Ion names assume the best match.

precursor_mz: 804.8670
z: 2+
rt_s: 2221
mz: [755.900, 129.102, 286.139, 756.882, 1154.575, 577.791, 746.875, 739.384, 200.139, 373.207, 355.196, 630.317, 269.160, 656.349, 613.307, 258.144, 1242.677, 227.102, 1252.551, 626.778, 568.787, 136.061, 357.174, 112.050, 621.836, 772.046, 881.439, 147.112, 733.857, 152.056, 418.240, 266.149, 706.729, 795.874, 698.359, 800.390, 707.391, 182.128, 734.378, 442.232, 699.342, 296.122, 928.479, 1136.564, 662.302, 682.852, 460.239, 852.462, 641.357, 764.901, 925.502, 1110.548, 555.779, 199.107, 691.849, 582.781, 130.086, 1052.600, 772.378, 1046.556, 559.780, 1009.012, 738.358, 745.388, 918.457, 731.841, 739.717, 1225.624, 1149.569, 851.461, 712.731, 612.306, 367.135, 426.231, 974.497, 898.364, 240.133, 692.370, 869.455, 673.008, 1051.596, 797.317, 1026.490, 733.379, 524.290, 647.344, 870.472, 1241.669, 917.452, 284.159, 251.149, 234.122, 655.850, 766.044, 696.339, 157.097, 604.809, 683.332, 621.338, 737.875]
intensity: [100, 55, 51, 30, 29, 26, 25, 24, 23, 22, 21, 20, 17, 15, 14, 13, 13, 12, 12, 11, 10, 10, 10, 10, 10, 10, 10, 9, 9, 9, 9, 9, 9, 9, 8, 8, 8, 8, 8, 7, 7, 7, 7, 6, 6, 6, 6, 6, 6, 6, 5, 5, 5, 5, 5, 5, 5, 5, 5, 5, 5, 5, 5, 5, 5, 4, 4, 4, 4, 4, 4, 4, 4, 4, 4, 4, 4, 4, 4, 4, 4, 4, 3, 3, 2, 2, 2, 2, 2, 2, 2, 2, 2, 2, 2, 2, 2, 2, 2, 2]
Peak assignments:
| m/z | ion |
|---|---|
| 147.11 | y_1 |
| 418.24 | y_3 |
| 630.32 | y_5 |
| 797.32 | y_6 |
| 898.36 | y_7 |
| 1252.55 | y_10 |
| 626.78 | y_10(2+) |
| 662.30 | y_11(2+) |
| 286.14 | b_3 |
| 357.17 | b_4 |
| 129.10 | y_1-H2O |
| 130.09 | y_1-NH3 |
| 612.31 | y_5-H2O |
| 699.34 | y_6-H3PO4 |
| 800.39 | y_7-H3PO4 |
| 928.48 | y_8-H3PO4 |
| 1154.58 | y_10-H3PO4 |
| 577.79 | y_10-H3PO4(2+) |
| 1225.62 | y_11-H3PO4 |
| 613.31 | y_11-H3PO4(2+) |
| 698.36 | y_13-H3PO4(2+) |
| 881.44 | b_9-H3PO4 |
| 258.14 | a_3 |
| 355.20 | int PEK |
| 426.23 | int APEK |
Interpretation: DGLAPEKTS[Phospho]PDRDK (99%)
Mods: phosphorylation on S9; Elemental formula: C63H106N19O28P; Theoretical neutral mass: 1607.7192 Da; Intensity explained: 37%; Cleavages seen: 7 of 13; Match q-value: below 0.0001; Order taken from the database: D1-L3, P5-K7, P10-D11, R12-D13

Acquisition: Organisms in this study: Macaca mulatta and Rattus norvegicus. Recorded for this sample: material: dorsolateral prefrontal cortex; time: 28.6 years of age; age group: aged; extract: heat-stable fraction, TiO2 phosphopeptide enrichment. Protease for the digest: trypsin. Data acquired on Q Exactive.